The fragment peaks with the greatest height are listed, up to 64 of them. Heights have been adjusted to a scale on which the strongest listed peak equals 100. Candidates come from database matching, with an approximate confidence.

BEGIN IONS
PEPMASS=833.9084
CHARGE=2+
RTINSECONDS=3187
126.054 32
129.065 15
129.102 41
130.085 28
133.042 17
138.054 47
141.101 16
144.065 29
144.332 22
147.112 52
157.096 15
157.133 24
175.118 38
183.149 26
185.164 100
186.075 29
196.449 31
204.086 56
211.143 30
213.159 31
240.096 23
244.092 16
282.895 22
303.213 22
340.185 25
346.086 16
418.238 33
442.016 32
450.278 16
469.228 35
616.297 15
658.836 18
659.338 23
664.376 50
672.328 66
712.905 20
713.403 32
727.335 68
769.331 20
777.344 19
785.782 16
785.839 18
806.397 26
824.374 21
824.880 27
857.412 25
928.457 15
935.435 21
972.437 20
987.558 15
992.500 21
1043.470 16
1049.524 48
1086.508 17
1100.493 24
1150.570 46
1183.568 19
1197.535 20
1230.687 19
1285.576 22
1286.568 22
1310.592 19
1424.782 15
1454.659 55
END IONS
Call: LVGSC[Carbamidomethyl]TGC[Carbamidomethyl]PSSTVTLK 0.90
Precursor mass error: -2.6 ppm | Share of listed intensity explained: 25% | Bond coverage: 6 of 15 | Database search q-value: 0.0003 | Source protein: NFU1 iron-sulfur cluster scaffold homolog, mitochondrial (zgc:110319, A0A671YUN1) | Location: 203-218 | Taxon: Sparus aurata | Measured neutral mass: 1665.802 Da | Residues the ladder does not order: L1-V2, G3-S4, C8-L15
Peak annotations: 129.102 -> y1-H2O, 130.085 -> y1-NH3, 133.042 -> imm(C(cam)), 147.112 -> y1, 185.164 -> a2, 213.159 -> b2, 992.500 -> y9, 1049.524 -> y10, 1150.570 -> y11, 1310.592 -> y12, 1454.659 -> y14

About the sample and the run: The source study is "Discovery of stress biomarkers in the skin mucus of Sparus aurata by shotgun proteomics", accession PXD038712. In terms of species, the sample is from Sparus aurata. Conditions of this sample: material: skin mucus; treatment: hypoxia. The sample was digested using trypsin. Instrument of acquisition: Q Exactive.